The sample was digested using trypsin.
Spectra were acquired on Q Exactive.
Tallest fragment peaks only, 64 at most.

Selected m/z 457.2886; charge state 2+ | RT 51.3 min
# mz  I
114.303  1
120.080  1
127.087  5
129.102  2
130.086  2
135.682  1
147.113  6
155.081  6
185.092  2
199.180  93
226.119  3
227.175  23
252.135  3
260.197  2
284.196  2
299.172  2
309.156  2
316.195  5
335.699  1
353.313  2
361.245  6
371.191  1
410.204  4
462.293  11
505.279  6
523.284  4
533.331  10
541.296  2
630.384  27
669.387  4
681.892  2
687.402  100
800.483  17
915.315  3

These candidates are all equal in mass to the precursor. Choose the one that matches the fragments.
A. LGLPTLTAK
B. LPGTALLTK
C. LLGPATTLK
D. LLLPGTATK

Option C, LLGPATTLK. Number of matched b and y ions: 5 for A, 3 for B, 10 for C and 4 for D.

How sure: very strong, 99%
What each peak is:
127.087 → int. GP-CO
129.102 → y1-H2O
130.086 → y1-NH3
147.113 → y1
155.081 → int. GP
199.180 → a2
226.119 → int. GPA
227.175 → b2
260.197 → y2
284.196 → b3
361.245 → y3
371.191 → int. PATT
462.293 → y4
533.331 → y5
630.384 → y6
669.387 → y7-H2O
687.402 → y7
800.483 → y8